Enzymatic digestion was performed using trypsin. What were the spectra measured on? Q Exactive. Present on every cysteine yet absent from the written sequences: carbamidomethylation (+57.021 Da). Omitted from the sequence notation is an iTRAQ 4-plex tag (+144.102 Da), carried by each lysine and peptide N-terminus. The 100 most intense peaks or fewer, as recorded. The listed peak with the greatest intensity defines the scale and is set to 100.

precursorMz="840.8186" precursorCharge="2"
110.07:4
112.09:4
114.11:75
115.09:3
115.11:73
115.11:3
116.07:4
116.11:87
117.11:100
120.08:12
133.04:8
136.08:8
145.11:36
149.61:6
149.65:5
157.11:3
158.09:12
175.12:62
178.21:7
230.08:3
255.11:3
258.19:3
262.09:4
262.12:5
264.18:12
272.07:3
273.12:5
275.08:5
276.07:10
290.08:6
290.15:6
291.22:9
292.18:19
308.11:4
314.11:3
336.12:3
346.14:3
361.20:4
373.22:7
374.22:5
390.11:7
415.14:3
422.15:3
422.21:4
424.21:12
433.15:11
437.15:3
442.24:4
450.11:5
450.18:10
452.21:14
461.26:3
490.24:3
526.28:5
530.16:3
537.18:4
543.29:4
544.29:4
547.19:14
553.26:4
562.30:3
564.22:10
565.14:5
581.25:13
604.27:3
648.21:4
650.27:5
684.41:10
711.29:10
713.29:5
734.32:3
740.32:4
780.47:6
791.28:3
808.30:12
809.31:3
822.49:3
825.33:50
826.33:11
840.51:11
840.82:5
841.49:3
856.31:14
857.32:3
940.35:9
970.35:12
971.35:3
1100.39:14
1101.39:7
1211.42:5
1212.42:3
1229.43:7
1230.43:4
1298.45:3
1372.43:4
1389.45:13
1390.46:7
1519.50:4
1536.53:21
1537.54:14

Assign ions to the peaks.
175.12 y1; 290.15 y2; 450.18 y3; 564.22 y4; 711.29 y5; 825.33 y6; 940.35 y7; 1100.39 y8; 1229.43 y9; 1389.45 y10; 292.18 b1; 452.21 b2; 581.25 b3; 856.31 b5; 970.35 b6; 157.11 y1-H2O; 158.09 y1-NH3; 273.12 y2-NH3; 433.15 y3-NH3; 547.19 y4-NH3; 808.30 y6-NH3; 1211.42 y9-H2O; 1372.43 y10-NH3; 264.18 a1; 424.21 a2; 553.26 a3; 840.82 precursor^2; 230.08 int(DN); 262.09 int(CE-CO); 262.12 int(NF); 272.07 int(CE-H2O); 275.08 int(NC); 276.07 int(CD); 290.08 int(CE); 390.11 int(CDN); 422.15 int(FNC); 450.11 int(CEC); 537.18 int(CDNF); 565.14 int(CECD); 112.09 Imm-R-NH3; 120.08 Imm-F; 133.04 Imm-C(cam); 145.11 intact tag; 114.11 reporter ion; 115.11 reporter ion; 115.11 reporter ion; 116.11 reporter ion; 117.11 reporter ion; 809.31 y6-NH3+i; 826.33 y6+i; 857.32 b5+i; 971.35 b6+i; 1101.39 y8+i; 1212.42 y9-H2O+i; 1230.43 y9+i; 1390.46 y10+i

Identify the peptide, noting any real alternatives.
1. FCECDNFNCDR | secure

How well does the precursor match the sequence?
Theoretical m/z = 840.8197, thus error = -1.3 ppm.

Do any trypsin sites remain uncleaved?
No missed cleavages.

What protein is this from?
Integrin beta-1 (Itgb1, P09055), residues 552 to 562.

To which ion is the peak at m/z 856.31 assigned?
The peak at m/z 856.31 is b5: the first 5 residues (FCECD), charge 1+.